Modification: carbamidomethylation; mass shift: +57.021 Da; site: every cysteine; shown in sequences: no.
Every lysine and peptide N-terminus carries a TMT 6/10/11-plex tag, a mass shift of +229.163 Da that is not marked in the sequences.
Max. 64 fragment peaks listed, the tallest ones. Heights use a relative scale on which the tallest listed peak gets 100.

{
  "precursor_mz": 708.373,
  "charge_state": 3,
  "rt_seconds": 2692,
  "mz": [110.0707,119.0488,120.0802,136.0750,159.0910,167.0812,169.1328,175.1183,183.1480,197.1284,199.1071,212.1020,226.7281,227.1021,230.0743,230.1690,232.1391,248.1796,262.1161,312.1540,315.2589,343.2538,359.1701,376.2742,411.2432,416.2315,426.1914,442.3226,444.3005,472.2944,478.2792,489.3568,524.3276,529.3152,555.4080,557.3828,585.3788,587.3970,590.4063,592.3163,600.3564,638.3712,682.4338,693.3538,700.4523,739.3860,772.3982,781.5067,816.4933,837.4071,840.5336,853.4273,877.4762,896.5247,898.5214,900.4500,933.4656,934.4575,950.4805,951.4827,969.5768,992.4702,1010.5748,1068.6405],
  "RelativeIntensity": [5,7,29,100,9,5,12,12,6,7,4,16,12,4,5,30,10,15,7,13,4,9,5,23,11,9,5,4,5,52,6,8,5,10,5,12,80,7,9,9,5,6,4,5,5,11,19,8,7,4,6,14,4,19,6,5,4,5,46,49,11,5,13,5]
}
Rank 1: LEIPVDNYPNFNFVGR
Certainty: near certain
Other candidates: none
Bond coverage: 14 of 15
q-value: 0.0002
Order not shown by the fragments: F13-V14
Explained peaks: Imm-F = 120.0802; Imm-Y = 136.0750; internal PV-CO = 169.1328; y1 = 175.1183; internal PV = 197.1284; internal PN = 212.1020; internal DN = 230.0743; intact tag = 230.1690; y2 = 232.1391; internal NF = 262.1161; internal PVD = 312.1540; a1 = 315.2589; b1 = 343.2538; internal PNF = 359.1701; internal PVDN = 426.1914; a2 = 444.3005; b2 = 472.2944; y4 = 478.2792; a3 = 557.3828; b3 = 585.3788; y5 = 592.3163; b4 = 682.4338; y6 = 739.3860; b5 = 781.5067; y7 = 853.4273; b6 = 896.5247; y8-NH3 = 933.4656; y8-NH3+i = 934.4575; y8 = 950.4805; y8+i = 951.4827; b7 = 1010.5748

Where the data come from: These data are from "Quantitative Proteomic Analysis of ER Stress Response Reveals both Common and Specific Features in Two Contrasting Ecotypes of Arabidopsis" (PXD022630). The origin of the sample is Arabidopsis thaliana. The study compares the proteome response to endoplasmic reticulum stress, induced by tunicamycin, in seedlings of two Arabidopsis ecotypes (Col and Ler) differing in stress sensitivity, with a bzip28 bzip60 double mutant in the Col background as a further control. Untreated and treated seedlings were analysed in three biological replicates using TMT isobaric labelling, so each run holds a mix of conditions. Sample details: material: whole seedlings. The protein sample was treated with trypsin for digestion. The mass spectrometer used was Q Exactive, with HCD as the fragmentation method.